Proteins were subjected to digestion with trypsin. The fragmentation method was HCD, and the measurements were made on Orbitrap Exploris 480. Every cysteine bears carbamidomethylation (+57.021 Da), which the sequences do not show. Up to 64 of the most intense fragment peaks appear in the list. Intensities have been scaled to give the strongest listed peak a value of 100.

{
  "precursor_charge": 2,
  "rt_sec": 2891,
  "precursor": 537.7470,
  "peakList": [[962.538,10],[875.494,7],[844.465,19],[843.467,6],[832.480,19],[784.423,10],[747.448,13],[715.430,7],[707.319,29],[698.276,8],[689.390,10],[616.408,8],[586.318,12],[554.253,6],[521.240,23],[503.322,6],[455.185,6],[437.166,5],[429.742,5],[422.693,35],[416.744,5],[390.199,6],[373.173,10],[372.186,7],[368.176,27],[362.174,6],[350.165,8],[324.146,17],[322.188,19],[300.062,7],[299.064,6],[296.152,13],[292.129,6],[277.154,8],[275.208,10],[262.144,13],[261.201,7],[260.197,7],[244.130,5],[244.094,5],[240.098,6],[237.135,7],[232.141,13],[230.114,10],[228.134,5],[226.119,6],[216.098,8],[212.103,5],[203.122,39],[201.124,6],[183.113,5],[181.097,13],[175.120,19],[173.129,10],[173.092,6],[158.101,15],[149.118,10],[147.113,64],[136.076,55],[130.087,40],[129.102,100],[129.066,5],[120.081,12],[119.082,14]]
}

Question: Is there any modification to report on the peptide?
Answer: No reportable modification.

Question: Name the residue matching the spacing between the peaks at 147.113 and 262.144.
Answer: Spacing 115.031 -> aspartate (D), residue mass 115.027.

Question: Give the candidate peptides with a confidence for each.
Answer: MVHWMQDK
P(correct): 99%
Close rivals: none close

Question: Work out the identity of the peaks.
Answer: 147.113 -> y1, 262.144 -> y2, 390.199 -> y3, 521.240 -> y4, 707.319 -> y5, 422.693 -> y6++, 368.176 -> b3, 554.253 -> b4, 129.102 -> y1-H2O, 130.087 -> y1-NH3, 244.130 -> y2-H2O, 372.186 -> y3-H2O, 373.173 -> y3-NH3, 350.165 -> b3-H2O, 203.122 -> a2, 455.185 -> HWM internal

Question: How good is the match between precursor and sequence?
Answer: By calculation the m/z is 537.7466, which means an error of +0.7 ppm.

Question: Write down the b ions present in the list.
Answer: b3 and b4.

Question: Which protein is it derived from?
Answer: Peptidase M20 dimerisation domain-containing protein (A0A8R2APB7), residues 94 to 101.